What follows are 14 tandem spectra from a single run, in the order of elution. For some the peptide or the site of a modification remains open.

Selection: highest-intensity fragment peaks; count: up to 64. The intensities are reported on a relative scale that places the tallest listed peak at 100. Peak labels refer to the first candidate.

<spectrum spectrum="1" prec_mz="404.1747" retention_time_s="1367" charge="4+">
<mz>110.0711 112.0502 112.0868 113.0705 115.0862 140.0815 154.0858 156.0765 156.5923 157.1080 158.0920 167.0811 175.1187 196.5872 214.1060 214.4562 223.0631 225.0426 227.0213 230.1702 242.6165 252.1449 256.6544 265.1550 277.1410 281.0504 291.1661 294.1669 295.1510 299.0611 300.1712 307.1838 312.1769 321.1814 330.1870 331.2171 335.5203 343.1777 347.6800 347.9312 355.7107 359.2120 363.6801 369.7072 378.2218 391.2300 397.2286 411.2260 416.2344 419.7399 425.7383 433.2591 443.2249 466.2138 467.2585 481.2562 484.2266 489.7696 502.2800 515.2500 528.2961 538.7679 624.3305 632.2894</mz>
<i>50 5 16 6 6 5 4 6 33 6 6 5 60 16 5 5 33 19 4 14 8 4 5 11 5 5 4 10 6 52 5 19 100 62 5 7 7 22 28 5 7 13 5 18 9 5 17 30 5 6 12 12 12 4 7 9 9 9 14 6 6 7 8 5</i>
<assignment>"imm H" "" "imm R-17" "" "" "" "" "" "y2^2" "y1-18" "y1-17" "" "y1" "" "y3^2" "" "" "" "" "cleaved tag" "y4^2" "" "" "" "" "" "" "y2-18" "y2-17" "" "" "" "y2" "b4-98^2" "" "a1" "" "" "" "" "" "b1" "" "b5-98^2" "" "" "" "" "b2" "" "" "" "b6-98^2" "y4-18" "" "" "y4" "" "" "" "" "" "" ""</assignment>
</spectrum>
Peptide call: [TMT6plex]-EGS[Phospho]RPM[Oxidation]M[Oxidation]GDHR
Estimated confidence: confident
Runners-up: none found
Calculated monoisotopic mass: 1612.6690 Da
Mass error: +0.4 ppm
Order not fixed by the main ion series: S3-M7

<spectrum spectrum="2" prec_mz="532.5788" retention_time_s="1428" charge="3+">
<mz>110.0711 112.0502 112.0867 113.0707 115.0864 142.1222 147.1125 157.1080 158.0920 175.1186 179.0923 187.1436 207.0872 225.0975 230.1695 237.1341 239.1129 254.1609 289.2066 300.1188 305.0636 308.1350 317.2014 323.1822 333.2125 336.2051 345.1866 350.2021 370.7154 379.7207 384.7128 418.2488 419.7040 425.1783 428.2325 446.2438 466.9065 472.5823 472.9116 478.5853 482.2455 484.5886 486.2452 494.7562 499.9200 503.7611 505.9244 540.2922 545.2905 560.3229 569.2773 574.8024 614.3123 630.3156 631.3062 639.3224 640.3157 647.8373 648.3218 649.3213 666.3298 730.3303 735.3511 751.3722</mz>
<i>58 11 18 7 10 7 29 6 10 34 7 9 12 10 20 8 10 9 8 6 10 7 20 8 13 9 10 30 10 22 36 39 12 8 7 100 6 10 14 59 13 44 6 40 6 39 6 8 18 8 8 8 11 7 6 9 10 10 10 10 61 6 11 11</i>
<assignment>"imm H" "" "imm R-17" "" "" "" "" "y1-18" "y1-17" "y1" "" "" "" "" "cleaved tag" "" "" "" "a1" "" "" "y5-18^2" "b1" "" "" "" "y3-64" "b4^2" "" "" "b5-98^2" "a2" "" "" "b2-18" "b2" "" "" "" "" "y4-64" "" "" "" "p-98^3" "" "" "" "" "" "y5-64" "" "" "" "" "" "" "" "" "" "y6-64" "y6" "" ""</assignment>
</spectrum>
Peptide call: [TMT6plex]-SEPRS[Phospho]PSHSM[Oxidation]R
Estimated confidence: confident
Runners-up: none found
Calculated monoisotopic mass: 1594.7126 Da
Mass error: +1.2 ppm
Order not fixed by the main ion series: P3-R4, P6-M10

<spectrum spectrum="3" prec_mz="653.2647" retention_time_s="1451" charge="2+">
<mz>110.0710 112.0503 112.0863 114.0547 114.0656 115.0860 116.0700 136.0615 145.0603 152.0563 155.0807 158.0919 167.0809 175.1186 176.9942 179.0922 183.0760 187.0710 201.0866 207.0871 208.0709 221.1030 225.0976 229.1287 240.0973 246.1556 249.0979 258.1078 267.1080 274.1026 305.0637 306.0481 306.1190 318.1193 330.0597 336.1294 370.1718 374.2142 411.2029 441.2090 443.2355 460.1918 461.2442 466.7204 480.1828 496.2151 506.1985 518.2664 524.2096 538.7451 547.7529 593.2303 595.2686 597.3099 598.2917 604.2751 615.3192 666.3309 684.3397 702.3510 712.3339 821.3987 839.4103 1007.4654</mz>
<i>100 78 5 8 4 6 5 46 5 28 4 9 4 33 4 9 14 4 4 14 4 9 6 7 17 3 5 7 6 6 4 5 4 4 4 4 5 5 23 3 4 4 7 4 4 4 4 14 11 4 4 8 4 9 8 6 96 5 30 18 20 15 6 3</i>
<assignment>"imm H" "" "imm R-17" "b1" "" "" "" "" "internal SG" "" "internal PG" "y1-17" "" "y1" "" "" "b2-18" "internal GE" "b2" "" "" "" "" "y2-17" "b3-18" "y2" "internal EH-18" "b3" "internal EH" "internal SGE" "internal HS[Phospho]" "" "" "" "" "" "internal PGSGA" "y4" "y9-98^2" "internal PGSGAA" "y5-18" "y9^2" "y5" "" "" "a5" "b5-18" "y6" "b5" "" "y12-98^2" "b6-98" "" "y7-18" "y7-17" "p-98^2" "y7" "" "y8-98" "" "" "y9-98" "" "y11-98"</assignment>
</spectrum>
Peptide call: [Acetyl]-ASGEHS[Phospho]PGSGAAR
Estimated confidence: confident
Runners-up: none found
Calculated monoisotopic mass: 1304.5147 Da
Mass error: +0.1 ppm
Order not fixed by the main ion series: G10-A11

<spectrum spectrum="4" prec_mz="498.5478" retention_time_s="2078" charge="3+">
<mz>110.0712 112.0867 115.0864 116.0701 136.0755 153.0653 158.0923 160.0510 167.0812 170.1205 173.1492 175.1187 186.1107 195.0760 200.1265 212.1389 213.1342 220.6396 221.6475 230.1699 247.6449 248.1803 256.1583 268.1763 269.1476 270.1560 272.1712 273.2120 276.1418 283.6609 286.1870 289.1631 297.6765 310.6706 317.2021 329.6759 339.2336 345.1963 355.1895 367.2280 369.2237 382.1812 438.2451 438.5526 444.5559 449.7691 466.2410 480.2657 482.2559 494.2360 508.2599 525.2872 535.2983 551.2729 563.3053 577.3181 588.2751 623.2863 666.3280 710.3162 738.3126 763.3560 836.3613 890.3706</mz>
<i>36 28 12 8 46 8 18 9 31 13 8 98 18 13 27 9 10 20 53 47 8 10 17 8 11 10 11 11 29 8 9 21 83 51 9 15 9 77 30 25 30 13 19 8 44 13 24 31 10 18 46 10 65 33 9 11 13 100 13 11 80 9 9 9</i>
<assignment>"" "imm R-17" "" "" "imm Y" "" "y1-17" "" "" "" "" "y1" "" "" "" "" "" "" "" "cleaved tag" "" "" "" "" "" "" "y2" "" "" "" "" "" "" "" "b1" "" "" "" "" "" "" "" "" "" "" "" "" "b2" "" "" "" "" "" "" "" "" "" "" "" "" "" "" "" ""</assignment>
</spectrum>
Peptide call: [TMT6plex]-SYGGDS[Phospho]TGGMPR
Estimated confidence: tentative
Runners-up: [TMT6plex]-SYGGDST[Phospho]GGMPR, doubtful
The peaks do not settle the modification site.

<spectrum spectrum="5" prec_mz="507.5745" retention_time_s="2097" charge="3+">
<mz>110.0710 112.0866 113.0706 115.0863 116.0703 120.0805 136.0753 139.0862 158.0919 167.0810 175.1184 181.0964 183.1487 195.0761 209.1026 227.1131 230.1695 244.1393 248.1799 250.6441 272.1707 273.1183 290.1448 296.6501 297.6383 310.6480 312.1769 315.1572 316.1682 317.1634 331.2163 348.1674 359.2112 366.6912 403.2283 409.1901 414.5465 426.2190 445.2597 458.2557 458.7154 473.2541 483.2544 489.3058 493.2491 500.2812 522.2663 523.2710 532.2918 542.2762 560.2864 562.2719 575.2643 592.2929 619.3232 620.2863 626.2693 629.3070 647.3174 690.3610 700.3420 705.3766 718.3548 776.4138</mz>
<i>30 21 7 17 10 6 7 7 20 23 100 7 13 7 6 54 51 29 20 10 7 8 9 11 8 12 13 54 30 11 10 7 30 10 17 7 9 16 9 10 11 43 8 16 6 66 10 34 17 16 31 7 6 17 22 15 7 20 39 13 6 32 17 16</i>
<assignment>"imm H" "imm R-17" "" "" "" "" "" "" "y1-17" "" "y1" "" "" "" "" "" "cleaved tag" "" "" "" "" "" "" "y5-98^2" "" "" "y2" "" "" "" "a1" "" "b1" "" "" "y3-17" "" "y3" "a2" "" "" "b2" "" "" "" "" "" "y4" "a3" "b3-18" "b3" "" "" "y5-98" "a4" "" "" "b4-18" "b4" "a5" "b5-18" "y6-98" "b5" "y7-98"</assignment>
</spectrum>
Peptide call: [TMT6plex]-ENSSALS[Phospho]PNHR
Estimated confidence: confident
Runners-up: none found
Calculated monoisotopic mass: 1519.6983 Da
Mass error: +2.2 ppm
Order not fixed by the main ion series: L6-S7

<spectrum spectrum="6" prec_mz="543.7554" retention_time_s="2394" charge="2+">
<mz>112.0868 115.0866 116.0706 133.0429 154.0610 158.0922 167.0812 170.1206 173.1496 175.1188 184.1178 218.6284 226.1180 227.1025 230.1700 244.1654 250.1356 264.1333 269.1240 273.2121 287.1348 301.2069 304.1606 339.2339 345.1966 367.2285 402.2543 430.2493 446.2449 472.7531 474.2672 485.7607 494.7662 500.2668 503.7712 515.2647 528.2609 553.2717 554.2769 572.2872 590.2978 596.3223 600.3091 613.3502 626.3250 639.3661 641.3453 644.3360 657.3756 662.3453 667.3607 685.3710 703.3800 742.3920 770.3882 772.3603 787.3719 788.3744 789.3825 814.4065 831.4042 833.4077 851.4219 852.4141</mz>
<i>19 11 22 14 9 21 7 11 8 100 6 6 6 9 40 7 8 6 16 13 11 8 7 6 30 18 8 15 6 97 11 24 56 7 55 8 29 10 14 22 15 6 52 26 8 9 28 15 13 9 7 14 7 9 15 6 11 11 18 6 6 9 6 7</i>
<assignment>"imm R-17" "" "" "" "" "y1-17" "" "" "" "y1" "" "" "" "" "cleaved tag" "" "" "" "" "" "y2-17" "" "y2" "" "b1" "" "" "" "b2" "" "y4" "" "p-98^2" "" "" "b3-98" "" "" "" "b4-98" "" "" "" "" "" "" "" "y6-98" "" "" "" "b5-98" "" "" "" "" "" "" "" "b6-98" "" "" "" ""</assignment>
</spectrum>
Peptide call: [TMT6plex]-DTS[Phospho]GLER
Estimated confidence: confident
Runners-up: none found
Calculated monoisotopic mass: 1085.4957 Da
Mass error: +0.5 ppm
Order not fixed by the main ion series: G4-L5

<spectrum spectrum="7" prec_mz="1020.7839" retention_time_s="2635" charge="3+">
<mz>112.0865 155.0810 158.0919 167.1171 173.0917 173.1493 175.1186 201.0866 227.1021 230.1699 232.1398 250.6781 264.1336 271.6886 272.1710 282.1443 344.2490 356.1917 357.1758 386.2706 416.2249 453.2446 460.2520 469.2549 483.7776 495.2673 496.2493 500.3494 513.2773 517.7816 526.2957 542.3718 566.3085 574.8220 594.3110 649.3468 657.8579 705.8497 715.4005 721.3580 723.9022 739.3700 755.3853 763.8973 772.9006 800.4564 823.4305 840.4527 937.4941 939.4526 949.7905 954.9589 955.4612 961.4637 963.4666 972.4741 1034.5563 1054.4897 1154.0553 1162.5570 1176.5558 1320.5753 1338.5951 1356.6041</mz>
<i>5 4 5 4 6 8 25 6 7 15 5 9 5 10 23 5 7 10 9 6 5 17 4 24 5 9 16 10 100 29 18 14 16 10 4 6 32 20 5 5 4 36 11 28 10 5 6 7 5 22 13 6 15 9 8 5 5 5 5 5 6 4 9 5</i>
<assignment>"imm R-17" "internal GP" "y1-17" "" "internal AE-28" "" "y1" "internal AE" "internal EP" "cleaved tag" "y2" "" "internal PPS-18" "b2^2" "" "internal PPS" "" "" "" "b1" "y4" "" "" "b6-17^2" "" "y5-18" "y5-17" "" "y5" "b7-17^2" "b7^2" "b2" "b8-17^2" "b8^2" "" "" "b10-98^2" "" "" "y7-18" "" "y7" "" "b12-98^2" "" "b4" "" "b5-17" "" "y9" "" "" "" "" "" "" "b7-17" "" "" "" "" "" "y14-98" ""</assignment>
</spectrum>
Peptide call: [TMT6plex]-RREEGPPPPS[Phospho]PDGASS[Phospho]DAEPEPPSGR
Estimated confidence: leaning
Runners-up: [TMT6plex]-RREEGPPPPS[Phospho]PDGAS[Phospho]SDAEPEPPSGR, doubtful
The peaks do not settle the modification site.

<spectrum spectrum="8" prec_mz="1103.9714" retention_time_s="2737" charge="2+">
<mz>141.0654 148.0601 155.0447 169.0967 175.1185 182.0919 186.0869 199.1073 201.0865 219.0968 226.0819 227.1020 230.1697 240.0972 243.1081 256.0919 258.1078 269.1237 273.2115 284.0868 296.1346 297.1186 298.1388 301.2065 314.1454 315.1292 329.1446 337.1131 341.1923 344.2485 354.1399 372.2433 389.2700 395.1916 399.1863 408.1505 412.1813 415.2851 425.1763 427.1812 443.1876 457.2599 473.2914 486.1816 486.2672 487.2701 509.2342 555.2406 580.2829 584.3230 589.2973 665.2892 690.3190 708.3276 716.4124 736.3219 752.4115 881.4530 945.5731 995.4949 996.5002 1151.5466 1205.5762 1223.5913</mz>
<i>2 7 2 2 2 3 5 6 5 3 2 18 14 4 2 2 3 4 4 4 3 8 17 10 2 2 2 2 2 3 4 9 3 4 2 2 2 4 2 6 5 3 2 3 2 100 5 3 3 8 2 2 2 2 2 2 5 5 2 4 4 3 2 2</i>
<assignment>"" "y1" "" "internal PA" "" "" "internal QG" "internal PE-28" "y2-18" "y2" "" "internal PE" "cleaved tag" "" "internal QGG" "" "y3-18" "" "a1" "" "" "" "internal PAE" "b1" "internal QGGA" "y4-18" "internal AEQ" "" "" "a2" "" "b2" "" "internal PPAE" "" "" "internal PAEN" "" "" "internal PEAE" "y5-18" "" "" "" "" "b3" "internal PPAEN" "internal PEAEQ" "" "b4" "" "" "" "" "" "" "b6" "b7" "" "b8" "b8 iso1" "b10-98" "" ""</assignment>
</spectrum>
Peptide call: [TMT6plex]-AADPPAENSS[Phospho]APEAEQGGAE
Estimated confidence: tentative
Runners-up: [TMT6plex]-AADPPAENS[Phospho]SAPEAEQGGAE, tentative
The peaks do not settle the modification site.

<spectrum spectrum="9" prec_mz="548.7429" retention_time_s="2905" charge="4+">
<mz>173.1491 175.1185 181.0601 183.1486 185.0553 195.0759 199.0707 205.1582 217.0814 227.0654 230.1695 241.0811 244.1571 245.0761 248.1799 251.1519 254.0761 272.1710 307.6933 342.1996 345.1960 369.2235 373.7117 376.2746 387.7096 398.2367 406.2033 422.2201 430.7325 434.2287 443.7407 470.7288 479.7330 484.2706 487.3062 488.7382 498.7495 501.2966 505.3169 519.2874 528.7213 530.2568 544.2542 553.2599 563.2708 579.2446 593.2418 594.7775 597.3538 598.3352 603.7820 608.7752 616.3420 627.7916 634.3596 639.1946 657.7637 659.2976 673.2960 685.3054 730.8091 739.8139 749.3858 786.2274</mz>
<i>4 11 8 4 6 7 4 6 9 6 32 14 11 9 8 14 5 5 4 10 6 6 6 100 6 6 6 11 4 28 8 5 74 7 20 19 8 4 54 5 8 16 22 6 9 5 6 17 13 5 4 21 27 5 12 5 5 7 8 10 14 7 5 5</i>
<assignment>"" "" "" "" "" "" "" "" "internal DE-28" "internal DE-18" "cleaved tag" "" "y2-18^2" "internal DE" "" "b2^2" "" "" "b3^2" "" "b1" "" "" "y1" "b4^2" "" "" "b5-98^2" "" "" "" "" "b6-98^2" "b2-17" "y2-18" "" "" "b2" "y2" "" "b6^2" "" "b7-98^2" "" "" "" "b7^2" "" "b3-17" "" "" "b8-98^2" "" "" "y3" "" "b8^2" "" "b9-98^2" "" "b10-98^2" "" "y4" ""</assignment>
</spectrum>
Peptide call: [TMT6plex]-DRIC[Carbamidomethyl]S[Phospho]DEEEDEEK[TMT6plex]
Estimated confidence: confident
Runners-up: none found
Calculated monoisotopic mass: 2190.9394 Da
Mass error: +1.4 ppm
Order not fixed by the main ion series: S5-D6

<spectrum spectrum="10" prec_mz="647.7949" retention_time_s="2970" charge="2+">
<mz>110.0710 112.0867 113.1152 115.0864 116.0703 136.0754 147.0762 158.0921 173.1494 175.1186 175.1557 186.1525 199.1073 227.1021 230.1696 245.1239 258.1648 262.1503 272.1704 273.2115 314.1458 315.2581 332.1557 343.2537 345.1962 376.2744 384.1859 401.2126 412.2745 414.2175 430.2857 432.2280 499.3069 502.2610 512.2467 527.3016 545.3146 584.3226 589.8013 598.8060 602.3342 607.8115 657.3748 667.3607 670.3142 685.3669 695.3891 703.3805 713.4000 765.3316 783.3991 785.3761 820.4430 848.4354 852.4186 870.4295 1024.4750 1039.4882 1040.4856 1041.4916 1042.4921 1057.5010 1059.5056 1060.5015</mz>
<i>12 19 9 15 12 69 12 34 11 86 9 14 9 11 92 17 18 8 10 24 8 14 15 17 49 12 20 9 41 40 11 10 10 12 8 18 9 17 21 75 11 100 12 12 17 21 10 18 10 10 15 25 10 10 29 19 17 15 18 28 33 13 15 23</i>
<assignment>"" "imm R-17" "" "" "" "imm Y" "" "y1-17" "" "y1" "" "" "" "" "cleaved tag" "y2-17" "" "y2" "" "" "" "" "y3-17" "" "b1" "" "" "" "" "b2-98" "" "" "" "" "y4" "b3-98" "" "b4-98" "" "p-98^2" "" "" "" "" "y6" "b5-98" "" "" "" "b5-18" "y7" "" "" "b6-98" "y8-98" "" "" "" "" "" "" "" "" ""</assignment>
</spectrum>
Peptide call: [TMT6plex]-DS[Phospho]LGTYSSR
Estimated confidence: confident
Runners-up: none found
Calculated monoisotopic mass: 1293.5805 Da
Mass error: -4.1 ppm
Order not fixed by the main ion series: G4-T5, Y6-S7

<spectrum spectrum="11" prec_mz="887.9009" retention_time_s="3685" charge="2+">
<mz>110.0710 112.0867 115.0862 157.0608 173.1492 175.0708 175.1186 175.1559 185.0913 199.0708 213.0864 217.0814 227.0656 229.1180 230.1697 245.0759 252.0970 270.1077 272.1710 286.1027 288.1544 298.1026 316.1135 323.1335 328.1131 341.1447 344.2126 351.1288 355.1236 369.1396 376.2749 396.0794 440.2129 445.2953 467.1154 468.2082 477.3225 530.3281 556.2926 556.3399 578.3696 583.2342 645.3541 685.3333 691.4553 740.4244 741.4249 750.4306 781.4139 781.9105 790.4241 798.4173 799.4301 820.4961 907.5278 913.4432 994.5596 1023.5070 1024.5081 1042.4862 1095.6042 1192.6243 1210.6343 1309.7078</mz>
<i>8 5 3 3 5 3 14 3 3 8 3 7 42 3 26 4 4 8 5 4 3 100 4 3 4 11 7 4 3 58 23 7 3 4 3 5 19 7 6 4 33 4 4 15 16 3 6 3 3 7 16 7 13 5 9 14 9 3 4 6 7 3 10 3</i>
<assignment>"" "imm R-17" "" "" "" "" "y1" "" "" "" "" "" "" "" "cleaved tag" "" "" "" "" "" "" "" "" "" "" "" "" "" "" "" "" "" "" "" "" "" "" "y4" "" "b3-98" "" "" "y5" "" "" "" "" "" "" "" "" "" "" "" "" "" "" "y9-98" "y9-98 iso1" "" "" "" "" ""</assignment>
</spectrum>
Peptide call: [TMT6plex]-TRS[Phospho]PS[Phospho]PDDILER
Estimated confidence: tentative
Runners-up: [TMT6plex]-T[Phospho]RSPS[Phospho]PDDILER, doubtful
The peaks do not settle the modification site.

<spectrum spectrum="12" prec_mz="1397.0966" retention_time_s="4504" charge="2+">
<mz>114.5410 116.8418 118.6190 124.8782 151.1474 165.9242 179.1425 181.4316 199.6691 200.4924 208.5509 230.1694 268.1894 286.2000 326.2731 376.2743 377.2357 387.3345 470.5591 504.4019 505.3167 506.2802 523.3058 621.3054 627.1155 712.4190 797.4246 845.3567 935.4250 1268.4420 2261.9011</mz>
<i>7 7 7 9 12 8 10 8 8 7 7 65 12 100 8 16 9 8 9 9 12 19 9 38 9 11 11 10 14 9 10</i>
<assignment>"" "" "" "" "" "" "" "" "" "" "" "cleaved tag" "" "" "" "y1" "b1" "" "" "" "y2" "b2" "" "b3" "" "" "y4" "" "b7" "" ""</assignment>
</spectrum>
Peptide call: [TMT6plex]-FEDEGAGFEESS[Phospho]ETGDYEEK[TMT6plex]
Estimated confidence: doubtful
Runners-up: [TMT6plex]-FEDEGAGFEES[Phospho]SETGDYEEK[TMT6plex], doubtful; [TMT6plex]-FEDEGAGFEESSET[Phospho]GDYEEK[TMT6plex], doubtful
The peaks do not settle the modification site.

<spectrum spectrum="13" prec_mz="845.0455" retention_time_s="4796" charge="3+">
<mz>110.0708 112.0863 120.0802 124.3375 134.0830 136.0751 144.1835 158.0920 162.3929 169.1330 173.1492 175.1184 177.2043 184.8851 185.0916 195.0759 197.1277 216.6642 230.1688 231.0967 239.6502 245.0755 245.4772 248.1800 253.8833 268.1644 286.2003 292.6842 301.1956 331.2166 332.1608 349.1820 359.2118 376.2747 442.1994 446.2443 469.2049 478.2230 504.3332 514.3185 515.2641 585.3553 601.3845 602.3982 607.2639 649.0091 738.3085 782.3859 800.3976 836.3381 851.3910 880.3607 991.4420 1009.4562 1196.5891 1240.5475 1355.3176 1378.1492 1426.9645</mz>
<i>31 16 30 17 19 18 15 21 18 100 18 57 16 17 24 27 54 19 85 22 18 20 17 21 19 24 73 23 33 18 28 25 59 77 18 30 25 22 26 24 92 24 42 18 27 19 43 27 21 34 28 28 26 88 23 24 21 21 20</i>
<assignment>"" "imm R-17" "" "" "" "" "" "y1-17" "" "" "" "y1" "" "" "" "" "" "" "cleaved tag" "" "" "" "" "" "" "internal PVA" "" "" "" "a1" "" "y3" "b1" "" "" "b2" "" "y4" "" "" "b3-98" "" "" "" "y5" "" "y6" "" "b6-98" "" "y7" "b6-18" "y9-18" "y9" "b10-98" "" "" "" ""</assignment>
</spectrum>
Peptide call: [TMT6plex]-ESS[Phospho]PTSPVAETEGTIMEESSR
Estimated confidence: fairly confident
Runners-up: none found
Calculated monoisotopic mass: 2532.1141 Da
Mass error: +0.2 ppm
Order not fixed by the main ion series: S3-E12, G13-T14

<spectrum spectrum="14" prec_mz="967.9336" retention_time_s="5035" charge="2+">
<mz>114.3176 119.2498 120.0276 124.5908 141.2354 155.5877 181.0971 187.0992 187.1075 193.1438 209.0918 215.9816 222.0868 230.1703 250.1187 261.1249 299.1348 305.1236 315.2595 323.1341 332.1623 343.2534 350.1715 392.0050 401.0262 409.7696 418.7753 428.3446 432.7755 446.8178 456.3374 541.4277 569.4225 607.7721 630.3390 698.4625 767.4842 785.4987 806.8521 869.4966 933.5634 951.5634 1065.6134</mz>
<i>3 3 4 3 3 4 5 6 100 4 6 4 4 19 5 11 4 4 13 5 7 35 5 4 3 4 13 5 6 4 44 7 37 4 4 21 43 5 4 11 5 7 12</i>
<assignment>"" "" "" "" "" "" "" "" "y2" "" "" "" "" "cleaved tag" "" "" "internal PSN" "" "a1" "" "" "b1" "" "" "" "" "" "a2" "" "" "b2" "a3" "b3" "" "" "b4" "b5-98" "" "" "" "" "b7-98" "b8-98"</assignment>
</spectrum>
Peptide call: [TMT6plex]-LIIES[Phospho]PSNTSS[Phospho]TEPA
Estimated confidence: doubtful
Runners-up: [TMT6plex]-LIIES[Phospho]PSNTS[Phospho]STEPA, doubtful; [TMT6plex]-LIIES[Phospho]PSNTSST[Phospho]EPA, doubtful; [TMT6plex]-LIIESPS[Phospho]NTS[Phospho]STEPA, doubtful
The peaks do not settle the modification site.

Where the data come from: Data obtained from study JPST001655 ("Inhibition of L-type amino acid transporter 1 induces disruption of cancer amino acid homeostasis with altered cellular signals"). Derived from Homo sapiens. Phosphoproteomics of three human biliary tract cancer cell lines treated briefly with the LAT1 inhibitor JPH203 versus untreated controls. Cells were treated for 15 or 30 minutes to find immediate phosphorylation signaling changes. The sample: material: biliary tract cancer cells; strain: KKU-100; time: 15 min; extract: Fe(III)-IMAC phosphopeptide enrichment. Digestion: trypsin. Instrument: Q Exactive.